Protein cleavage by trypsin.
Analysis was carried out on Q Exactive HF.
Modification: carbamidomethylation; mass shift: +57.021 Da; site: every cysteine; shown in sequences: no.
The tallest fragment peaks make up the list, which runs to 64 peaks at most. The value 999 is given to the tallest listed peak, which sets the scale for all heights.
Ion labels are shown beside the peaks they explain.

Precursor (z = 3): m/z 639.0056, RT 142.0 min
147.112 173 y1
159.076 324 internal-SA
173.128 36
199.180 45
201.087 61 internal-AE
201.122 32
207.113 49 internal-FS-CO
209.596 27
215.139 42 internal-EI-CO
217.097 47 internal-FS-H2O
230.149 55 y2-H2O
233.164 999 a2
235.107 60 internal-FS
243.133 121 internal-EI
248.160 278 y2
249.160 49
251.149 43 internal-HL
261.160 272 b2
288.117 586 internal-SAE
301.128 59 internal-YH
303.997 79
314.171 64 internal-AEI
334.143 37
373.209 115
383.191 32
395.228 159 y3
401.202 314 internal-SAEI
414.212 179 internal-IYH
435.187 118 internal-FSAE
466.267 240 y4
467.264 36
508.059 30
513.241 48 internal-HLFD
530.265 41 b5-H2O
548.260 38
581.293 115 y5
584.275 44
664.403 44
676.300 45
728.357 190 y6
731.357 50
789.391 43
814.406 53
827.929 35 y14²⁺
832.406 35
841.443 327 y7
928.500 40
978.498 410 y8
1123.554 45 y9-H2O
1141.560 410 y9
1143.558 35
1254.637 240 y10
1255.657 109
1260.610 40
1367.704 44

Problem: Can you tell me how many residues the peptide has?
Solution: It has 16 residues.

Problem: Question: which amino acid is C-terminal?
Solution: Residue: lysine (K).

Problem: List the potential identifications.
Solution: IFSAEIIYHLFDAFTK
Est. probability: 0.99

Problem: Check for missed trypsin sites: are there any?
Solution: No, none.